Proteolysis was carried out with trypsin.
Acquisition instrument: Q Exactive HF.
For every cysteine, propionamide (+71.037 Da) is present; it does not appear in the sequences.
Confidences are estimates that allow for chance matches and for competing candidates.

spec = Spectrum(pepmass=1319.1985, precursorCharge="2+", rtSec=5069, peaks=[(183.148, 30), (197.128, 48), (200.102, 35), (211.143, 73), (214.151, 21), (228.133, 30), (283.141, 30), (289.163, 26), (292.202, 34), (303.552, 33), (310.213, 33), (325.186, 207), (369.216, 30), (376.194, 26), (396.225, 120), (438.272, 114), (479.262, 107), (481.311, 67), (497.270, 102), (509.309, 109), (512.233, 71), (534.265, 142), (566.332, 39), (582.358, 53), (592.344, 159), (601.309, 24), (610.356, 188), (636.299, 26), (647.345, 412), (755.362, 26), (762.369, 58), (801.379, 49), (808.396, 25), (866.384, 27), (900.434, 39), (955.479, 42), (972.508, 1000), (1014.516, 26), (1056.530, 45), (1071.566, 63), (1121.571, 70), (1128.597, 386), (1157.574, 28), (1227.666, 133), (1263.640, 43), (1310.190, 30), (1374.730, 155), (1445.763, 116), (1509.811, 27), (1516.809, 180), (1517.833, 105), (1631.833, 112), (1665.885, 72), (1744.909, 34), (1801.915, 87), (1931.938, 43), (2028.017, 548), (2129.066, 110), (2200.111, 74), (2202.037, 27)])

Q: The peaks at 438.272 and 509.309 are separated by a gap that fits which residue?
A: The distance between the peaks is 71.037, which fits the residue mass of alanine (A), 71.037.

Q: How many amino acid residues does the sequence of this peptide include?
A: Residues: 26.

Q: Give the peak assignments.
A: y(9) 972.508, y(20) 2028.017, y(6) 647.345, y(11) 1128.597, internal-PVQ 325.186, b(6) 610.356, y(15) 1516.809, b(6)-H2O 592.344, y(13) 1374.730, y(5) 534.265, y(12) 1227.666, internal-PVQA 396.225, y(14) 1445.763, b(4) 438.272, y(16) 1631.833, y(21) 2129.066, b(5) 509.309, internal-PVQAT 497.270, y(18) 1801.915, y(22) 2200.111, b(2) 211.143, b(17) 1665.885, internal-PEGLD 512.233, b(11) 1121.571, a(5) 481.311, y(10) 1071.566, y(7) 762.369, a(6) 582.358, internal-PV 197.128, y(21)-NH3 2+ 1056.530, b(13) 1263.640, y(9)-NH3 955.479, internal-QA 200.102, y(17) 1744.909, b(3)-H2O 292.202, b(3) 310.213, a(2) 183.148, internal-VQ 228.133, prec-H2O 2+ 1310.190, b(15) 1509.811, y(2) 289.163, y(20) 2+ 1014.516, y(3) 376.194

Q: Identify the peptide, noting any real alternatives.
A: LPVQATPEGLDAAFVGVPLDIGTSNR
Assignment confidence: 99%

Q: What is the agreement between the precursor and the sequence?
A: The m/z should be 1319.1978 in theory, so the error is +0.6 ppm.

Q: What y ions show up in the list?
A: y2, y3, y5, y6, y7, y9, y10, y11, y12, y13, y14, y15, y16, y17, y18, y20, y21 and y22.

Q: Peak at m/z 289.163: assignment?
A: It is y(2) at m/z 289.163: the last 2 residues (NR), charge 1+.

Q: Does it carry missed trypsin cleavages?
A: The peptide contains none.